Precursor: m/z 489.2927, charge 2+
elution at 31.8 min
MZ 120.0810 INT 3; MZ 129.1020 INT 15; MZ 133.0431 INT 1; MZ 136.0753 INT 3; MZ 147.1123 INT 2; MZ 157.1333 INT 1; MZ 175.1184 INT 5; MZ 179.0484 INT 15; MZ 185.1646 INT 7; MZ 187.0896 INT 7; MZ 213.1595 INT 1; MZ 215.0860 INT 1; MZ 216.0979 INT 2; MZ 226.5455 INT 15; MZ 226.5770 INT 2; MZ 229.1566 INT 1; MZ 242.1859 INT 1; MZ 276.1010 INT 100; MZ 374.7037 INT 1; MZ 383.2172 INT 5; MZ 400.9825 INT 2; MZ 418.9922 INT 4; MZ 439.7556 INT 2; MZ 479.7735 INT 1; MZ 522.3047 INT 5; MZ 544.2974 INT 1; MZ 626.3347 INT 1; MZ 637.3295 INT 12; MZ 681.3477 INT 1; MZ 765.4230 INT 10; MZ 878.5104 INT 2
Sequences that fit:
  VLKDFVTR	0.99
Modifications: none
Backbone bonds with an ion: 5 of 7
Measured neutral mass: 976.571 Da
Fragment annotation:
637.3295 y5
765.4230 y6
185.1646 a2
175.1184 y1
522.3047 y4
383.2172 y6++
120.0810 immonium F
439.7556 y7++
878.5104 y7
374.7037 y6-NH3++
213.1595 b2

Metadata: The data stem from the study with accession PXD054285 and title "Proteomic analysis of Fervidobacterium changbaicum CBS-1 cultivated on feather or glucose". Sample origin: Fervidobacterium changbaicum. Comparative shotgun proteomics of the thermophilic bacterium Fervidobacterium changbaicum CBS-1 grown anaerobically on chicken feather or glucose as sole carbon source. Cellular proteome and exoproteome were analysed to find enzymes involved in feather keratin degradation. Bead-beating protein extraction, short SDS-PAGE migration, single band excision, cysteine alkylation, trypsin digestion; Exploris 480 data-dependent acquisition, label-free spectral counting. The sample: strain: CBS-1; genome: CP026721. Proteins were digested with trypsin. Measurements were performed with Orbitrap Exploris 480 as the instrument.